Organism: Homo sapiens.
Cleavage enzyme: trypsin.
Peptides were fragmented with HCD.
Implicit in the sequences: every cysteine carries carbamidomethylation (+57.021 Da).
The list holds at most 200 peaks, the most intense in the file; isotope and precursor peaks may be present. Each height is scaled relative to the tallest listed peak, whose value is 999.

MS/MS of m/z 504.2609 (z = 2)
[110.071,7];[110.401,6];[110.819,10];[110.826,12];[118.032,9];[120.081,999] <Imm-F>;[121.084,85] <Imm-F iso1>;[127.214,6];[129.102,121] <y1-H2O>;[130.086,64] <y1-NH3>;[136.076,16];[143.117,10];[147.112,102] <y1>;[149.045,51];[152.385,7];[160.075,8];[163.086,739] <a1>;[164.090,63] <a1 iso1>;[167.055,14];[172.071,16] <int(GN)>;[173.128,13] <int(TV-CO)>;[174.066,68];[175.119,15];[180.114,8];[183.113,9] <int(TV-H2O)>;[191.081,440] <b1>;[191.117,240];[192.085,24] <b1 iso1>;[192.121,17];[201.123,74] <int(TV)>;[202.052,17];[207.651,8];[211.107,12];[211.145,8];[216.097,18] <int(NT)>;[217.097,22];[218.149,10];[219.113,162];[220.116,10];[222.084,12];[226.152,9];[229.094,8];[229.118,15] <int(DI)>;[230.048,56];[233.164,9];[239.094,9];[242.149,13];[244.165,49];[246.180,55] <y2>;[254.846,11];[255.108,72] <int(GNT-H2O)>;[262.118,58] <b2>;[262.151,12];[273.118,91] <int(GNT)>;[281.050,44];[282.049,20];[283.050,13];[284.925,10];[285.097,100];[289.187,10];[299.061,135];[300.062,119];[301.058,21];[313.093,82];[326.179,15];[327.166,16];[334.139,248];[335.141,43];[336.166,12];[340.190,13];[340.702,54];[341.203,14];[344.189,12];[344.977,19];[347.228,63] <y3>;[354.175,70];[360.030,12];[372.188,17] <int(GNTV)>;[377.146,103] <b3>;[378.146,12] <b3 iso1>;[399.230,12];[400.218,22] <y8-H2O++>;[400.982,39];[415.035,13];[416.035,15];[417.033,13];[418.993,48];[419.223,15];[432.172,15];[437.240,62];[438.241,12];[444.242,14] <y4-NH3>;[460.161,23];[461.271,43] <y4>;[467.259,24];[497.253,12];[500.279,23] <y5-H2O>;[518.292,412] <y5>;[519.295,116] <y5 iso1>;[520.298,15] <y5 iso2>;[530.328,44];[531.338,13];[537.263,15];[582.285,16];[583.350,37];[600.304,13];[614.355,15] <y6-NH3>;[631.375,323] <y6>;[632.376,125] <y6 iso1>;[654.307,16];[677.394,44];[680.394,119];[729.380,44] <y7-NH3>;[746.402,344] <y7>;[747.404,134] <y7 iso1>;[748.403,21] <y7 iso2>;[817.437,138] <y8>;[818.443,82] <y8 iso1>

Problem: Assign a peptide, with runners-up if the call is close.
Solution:
1. (carb)-FADIGNTVK - 99%

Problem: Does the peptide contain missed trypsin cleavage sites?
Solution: None.

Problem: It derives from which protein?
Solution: Uridine 5'-monophosphate synthase (UMPS, P11172), residues 315 to 323.

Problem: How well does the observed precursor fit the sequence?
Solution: By calculation the m/z is 504.2615, which means an error of -1.1 ppm.

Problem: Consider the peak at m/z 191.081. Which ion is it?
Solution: Ion b1 is the peak at m/z 191.081: the first residue (F), charge 1+.